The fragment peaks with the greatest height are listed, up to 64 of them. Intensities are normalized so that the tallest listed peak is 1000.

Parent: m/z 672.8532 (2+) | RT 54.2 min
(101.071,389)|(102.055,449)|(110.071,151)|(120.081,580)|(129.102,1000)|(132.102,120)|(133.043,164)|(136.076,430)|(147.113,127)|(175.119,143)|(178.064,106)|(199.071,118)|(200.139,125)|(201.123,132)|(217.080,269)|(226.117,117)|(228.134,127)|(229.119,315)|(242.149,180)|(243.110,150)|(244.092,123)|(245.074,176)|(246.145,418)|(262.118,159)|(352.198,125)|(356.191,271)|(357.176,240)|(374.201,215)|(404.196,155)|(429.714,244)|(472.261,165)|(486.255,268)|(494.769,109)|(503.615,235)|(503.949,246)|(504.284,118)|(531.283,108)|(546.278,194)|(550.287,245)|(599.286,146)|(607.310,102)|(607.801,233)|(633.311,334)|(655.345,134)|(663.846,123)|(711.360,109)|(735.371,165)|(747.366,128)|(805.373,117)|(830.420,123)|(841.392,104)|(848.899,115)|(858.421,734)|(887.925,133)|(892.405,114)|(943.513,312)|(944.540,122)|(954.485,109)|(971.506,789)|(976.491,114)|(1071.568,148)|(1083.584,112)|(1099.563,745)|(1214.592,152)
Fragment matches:
132.102 → y1
246.145 → y2
374.201 → y3
1083.584 → y9
262.118 → b2
546.278 → b4
633.311 → b5
858.421 → b7
429.714 → b7^2
971.506 → b8
486.255 → b8^2
1099.563 → b9
550.287 → b9^2
607.310 → b10^2
228.134 → y2-H2O
229.119 → y2-NH3
356.191 → y3-H2O
357.176 → y3-NH3
841.392 → b7-NH3
954.485 → b8-NH3
830.420 → a7
943.513 → a8
1071.568 → a9
663.846 → precursor-H2O^2
226.117 → int(PQ)
242.149 → int(QL)
243.110 → int(NQ)
101.071 → immonium Q
120.081 → immonium F
Proposed peptides:
- FNQRSPQLQNL, probability 0.99
Share of listed intensity explained: 55%; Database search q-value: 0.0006

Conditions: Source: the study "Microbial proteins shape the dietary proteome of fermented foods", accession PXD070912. Metaproteomic survey of 17 fermented foods, each analysed in triplicate, to measure how much microbial protein contributes to the food proteome. This subset holds three tempeh runs. Enzyme: trypsin. Recorded with HCD fragmentation (instrument: Orbitrap Exploris 480).